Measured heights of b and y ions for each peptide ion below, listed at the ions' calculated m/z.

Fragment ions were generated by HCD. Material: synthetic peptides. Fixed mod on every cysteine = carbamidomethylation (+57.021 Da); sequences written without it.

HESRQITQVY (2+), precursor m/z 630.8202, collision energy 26
(182.08) 8 = y1
(267.11) 11 = b2
(281.15) 8 = y2
(376.20) 1 = b6^2
(409.21) 3 = y3
(426.72) 4 = b7^2
(490.75) 90 = b8^2
(510.26) 4 = y4
(540.28) 100 = b9^2
(638.30) 1 = b5
(751.38) 9 = b6
(751.40) 9 = y6
(852.43) 8 = b7
(907.50) 1 = y7
(980.49) 17 = b8
(994.53) 17 = y8
(1123.57) 13 = y9

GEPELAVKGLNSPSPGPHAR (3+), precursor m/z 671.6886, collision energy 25
(187.07) 32 = b2
(317.67) 37 = y6^2
(409.72) 17 = y8^2
(453.23) 17 = y9^2
(510.25) 8 = y10^2
(526.25) 12 = b5
(595.31) 11 = y12^2
(597.29) 8 = b6
(598.32) 9 = b12^2
(634.34) 34 = y6
(659.35) 21 = y13^2
(690.36) 8 = b14^2
(696.36) 7 = b7
(708.89) 36 = y14^2
(721.37) 11 = y7
(744.41) 39 = y15^2
(800.95) 48 = y16^2
(818.43) 31 = y8
(824.45) 5 = b8
(865.47) 13 = y17^2
(884.45) 6 = b18^2
(905.46) 15 = y9
(914.00) 100 = y18^2

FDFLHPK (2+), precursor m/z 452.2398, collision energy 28
(147.11) 14 = y1
(244.17) 60 = y2
(263.10) 59 = b2
(321.19) 12 = y5^2
(378.71) 6 = y6^2
(381.22) 27 = y3
(410.17) 11 = b3
(494.31) 30 = y4
(641.38) 100 = y5
(660.31) 10 = b5
(756.40) 85 = y6

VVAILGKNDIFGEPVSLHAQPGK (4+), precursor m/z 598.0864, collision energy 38
(147.11) 33 = y1
(199.14) 97 = b2
(204.13) 18 = y2
(270.18) 58 = b3
(301.19) 100 = y3
(319.17) 9 = y6^2
(383.27) 13 = b4
(419.23) 15 = y8^2
(429.25) 11 = y4
(468.77) 7 = y9^2
(500.28) 30 = y5
(517.29) 61 = y10^2
(610.33) 8 = y12^2
(637.34) 39 = y6
(683.86) 9 = y13^2
(750.43) 13 = y7
(837.46) 45 = y8
(910.54) 20 = b9
(936.53) 13 = y9
(947.49) 5 = y18^2
(1033.58) 39 = y10
(1219.64) 9 = y12

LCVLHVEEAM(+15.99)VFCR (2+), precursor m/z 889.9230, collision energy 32
(175.12) 18 = y1
(274.12) 100 = b2
(335.15) 5 = y2
(373.19) 98 = b3
(482.22) 15 = y3
(486.27) 25 = b4
(581.29) 17 = y4
(623.33) 51 = b5
(647.29) 60 = y10^2
(703.83) 17 = y11^2
(722.40) 38 = b6
(799.36) 7 = y6
(851.44) 5 = b7
(928.40) 15 = y7
(1057.44) 70 = y8
(1156.51) 41 = y9
(1293.57) 30 = y10
(1406.66) 7 = y11

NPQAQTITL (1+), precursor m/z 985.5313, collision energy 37
(212.10) 34 = b2
(233.15) 10 = y2
(340.16) 100 = b3
(411.20) 48 = b4
(539.26) 7 = b5
(640.30) 8 = b6

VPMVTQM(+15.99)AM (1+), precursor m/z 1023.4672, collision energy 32
(150.06) 4 = y1
(197.13) 26 = b2
(221.10) 10 = y2
(328.17) 100 = b3
(368.13) 40 = y3
(427.24) 48 = b4
(496.19) 9 = y4
(528.29) 23 = b5
(597.24) 14 = y5
(656.34) 32 = b6
(696.31) 4 = y6
(803.38) 23 = b7
(874.42) 16 = b8
(924.40) 17 = y8

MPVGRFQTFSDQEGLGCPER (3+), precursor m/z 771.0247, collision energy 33
(175.12) 22 = y1
(229.10) 6 = b2
(304.16) 2 = y2
(328.17) 13 = b3
(366.18) 3 = y6^2
(385.19) 2 = b4
(401.21) 34 = y3
(408.71) 2 = b7^2
(459.24) 2 = b8^2
(532.77) 2 = b9^2
(541.29) 5 = b5
(561.24) 14 = y4
(618.27) 76 = y5
(633.80) 11 = b11^2
(688.36) 4 = b6
(697.83) 3 = b12^2
(731.35) 19 = y6
(788.37) 100 = y7
(816.42) 12 = b7
(917.41) 46 = y8
(992.45) 20 = y17^2
(1041.99) 27 = y18^2
(1045.47) 21 = y9
(1064.53) 13 = b9
(1090.51) 47 = y19^2
(1151.57) 8 = b10
(1160.50) 11 = y10
(1247.53) 17 = y11
(1266.59) 20 = b11
(1394.65) 5 = b12

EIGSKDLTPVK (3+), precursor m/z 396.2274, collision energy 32
(147.11) 100 = y1
(172.12) 15 = y3^2
(222.64) 2 = y4^2
(246.18) 27 = y2
(343.23) 83 = y3
(400.75) 8 = y7^2
(444.28) 19 = y4
(472.77) 21 = y9^2
(672.39) 29 = y6
(800.49) 12 = y7